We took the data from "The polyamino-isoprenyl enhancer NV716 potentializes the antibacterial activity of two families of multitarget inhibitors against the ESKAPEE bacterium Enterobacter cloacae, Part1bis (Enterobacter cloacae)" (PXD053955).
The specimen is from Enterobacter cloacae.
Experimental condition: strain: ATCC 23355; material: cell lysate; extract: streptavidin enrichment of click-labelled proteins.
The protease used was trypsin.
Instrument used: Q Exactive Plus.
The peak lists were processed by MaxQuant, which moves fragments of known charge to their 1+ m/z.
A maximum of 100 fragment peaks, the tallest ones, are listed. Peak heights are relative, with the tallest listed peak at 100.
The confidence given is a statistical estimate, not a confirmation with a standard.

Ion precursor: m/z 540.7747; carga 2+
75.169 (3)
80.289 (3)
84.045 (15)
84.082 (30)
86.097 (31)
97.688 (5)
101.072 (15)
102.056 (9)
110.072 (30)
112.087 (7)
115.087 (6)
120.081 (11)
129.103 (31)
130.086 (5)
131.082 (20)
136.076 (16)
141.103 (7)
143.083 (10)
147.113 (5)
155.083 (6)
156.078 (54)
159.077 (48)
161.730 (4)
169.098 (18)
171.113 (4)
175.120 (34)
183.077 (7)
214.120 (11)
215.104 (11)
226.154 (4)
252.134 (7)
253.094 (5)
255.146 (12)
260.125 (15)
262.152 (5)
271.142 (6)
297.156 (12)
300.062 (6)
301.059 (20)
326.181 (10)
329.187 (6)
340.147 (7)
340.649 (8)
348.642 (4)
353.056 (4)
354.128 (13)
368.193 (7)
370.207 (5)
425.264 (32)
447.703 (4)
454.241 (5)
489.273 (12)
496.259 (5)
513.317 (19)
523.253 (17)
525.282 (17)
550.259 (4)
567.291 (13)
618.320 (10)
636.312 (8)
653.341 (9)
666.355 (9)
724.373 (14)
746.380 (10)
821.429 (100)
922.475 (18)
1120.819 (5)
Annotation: immonium Q-NH3 84.045; immonium Q 101.072; immonium H 110.072; a2 131.082; y1 156.078; b2 159.077; y2 255.146; b3 260.125; int. AQA 271.142; int. PAQ 297.156; y3 326.181; int. PAQA 368.193; y4 454.241; y5 525.282; int. PAQAQA 567.291; y6-NH3 636.312; y6 653.341; y7 724.373; y8 821.429; y9 922.475
Match: SATPAQAQAVH (confident, 99%)
Molecular formula: C45H73N15O16; Error: -1.0 ppm; Share of listed intensity explained: 46%; From protein: Triosephosphate isomerase (tpiA, Q9Z6B9); Species: Enterobacter cloacae; Residues whose order the peaks leave open: S1-A2